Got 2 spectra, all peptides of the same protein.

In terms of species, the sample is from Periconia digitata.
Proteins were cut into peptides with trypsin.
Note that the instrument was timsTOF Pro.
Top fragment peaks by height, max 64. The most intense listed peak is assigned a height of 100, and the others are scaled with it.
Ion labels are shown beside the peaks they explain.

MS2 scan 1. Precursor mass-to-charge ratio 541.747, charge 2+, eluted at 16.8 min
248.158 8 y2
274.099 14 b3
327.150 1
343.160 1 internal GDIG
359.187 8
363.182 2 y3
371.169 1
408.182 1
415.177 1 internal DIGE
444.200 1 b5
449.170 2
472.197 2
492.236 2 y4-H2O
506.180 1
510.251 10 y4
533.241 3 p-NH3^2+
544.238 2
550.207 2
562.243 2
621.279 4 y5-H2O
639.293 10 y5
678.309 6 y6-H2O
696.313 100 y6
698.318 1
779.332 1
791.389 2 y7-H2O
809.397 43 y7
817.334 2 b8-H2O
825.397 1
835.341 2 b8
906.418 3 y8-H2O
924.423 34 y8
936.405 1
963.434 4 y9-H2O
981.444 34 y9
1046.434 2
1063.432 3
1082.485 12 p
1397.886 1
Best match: TGDIGEFDTK [secure]

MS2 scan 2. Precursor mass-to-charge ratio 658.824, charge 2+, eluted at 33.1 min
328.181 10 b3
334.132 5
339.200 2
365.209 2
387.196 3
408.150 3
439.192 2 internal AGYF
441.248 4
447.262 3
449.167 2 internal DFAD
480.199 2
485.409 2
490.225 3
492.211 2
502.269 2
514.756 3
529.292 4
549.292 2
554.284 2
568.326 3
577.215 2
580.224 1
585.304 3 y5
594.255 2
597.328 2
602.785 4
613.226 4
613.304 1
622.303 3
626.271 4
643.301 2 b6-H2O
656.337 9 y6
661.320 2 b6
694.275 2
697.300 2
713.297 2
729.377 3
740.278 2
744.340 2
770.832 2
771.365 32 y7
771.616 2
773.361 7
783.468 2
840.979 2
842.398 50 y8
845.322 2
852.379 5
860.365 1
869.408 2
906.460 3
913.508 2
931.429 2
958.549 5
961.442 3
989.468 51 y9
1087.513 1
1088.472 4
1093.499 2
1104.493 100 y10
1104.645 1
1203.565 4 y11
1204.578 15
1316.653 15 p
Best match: LVDFADAGYFAK [secure]

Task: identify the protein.
AMP-dependent synthetase/ligase domain-containing protein (PDIGIT_LOCUS10253, A0A9W4XQP1).

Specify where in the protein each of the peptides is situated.
LVDFADAGYFAK (488-499), TGDIGEFDTK (537-546).

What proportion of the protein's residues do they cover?
The peptides include 22 of the 695 residues of the protein (3%).